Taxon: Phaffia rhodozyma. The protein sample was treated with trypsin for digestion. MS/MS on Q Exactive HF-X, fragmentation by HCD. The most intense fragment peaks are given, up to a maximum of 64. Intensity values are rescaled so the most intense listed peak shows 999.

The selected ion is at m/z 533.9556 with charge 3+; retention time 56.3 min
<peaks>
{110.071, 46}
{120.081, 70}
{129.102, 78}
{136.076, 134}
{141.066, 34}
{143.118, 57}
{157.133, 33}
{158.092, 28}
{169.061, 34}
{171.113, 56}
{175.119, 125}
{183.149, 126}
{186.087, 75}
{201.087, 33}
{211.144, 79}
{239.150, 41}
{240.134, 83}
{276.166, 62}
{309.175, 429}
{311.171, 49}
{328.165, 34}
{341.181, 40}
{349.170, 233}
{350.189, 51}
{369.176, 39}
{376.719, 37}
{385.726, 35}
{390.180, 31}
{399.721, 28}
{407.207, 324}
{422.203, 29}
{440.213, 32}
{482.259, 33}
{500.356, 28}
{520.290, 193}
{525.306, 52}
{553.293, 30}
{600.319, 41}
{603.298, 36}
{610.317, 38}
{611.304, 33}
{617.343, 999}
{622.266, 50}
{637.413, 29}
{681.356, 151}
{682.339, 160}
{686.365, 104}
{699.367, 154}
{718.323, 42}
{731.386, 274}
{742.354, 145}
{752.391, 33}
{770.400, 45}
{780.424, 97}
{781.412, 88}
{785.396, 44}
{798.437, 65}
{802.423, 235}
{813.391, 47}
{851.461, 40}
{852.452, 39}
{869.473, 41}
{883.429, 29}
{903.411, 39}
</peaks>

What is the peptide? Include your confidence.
{"QKELEAVANPIMTR": "99%"}

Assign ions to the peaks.
175.119 y1 | 276.166 y2 | 407.207 y3 | 520.290 y4 | 617.343 y5 | 309.175 y5++ | 731.386 y6 | 802.423 y7 | 699.367 b6 | 350.189 b6++ | 798.437 b7 | 399.721 b7++ | 869.473 b8 | 158.092 y1-NH3 | 390.180 y3-NH3 | 600.319 y5-NH3 | 785.396 y7-NH3 | 239.150 b2-H2O | 240.134 b2-NH3 | 120.081 b2-H2O++ | 369.176 b3-NH3 | 482.259 b4-NH3 | 610.317 b5-H2O | 611.304 b5-NH3 | 681.356 b6-H2O | 682.339 b6-NH3 | 341.181 b6-H2O++ | 780.424 b7-H2O | 781.412 b7-NH3 | 851.461 b8-H2O | 852.452 b8-NH3 | 143.118 internal AV-CO | 171.113 internal AV | 183.149 internal PI-CO | 186.087 internal AN | 201.087 internal EA | 211.144 internal PI

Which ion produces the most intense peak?
m/z 617.343 is identified as y5, representing the last 5 residues (PIMTR), charge 1+.

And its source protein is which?
Transcriptional coregulator SSA1 (A0A0F7SQV1), residues 596 to 609.

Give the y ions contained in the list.
y1, y2, y3, y4, y5, y6 and y7.